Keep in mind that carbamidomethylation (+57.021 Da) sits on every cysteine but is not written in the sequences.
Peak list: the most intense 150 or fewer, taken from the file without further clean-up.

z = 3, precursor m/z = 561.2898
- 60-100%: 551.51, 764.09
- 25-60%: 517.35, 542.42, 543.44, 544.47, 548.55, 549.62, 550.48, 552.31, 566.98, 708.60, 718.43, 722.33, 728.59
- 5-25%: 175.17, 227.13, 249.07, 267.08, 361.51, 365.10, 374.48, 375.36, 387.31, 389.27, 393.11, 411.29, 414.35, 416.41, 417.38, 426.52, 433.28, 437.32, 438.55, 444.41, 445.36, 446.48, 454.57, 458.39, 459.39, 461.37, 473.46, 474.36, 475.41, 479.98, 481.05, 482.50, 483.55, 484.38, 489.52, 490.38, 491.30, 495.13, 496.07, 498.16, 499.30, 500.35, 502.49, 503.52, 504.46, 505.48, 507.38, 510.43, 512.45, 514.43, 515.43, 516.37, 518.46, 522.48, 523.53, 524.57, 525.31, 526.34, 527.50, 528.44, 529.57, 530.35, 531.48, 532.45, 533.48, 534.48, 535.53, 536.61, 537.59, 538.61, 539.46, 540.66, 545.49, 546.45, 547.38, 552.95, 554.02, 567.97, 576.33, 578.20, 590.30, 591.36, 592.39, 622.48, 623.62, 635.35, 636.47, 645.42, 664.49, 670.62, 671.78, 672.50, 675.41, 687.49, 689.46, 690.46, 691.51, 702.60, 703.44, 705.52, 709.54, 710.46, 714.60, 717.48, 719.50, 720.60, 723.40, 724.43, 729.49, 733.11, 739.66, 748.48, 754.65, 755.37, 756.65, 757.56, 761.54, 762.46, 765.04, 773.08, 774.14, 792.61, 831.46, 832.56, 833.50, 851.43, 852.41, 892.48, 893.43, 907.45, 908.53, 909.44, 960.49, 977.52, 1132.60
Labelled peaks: [(227.13, "y2"), (267.08, "b2"), (411.29, "y4"), (416.41, "b8^2+"), (437.32, "b4"), (548.55, "y5"), (550.48, "b5"), (566.98, "y11^2+"), (623.62, "y12^2+"), (635.35, "y6"), (671.78, "b13^2+"), (708.60, "y14^2+"), (718.43, "b7"), (719.50, "b7 13C"), (722.33, "y7"), (723.40, "y7 13C"), (728.59, "b14^2+"), (764.09, "b15^2+"), (773.08, "y15^2+"), (831.46, "b8"), (832.56, "b8 13C"), (851.43, "y8"), (852.41, "y8 13C"), (960.49, "b9"), (1132.60, "y11")]
Likeliest peptide: HEGIIPALESSHALAH 99%
Molecular formula: C74H116N22O23 | Calculated mass: 1680.8584 Da | Mass error: -6.4 ppm | Intensity explained: 28% | Measured neutral mass: 1680.848 Da | Residues the ladder does not order: G3-I4, P6-A7

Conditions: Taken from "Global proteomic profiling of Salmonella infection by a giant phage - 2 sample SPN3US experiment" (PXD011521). The peptides result from digestion with trypsin. For these measurements the instrument was LTQ Orbitrap Velos. Fragments were measured at unit resolution, so match them within 0.5 m/z.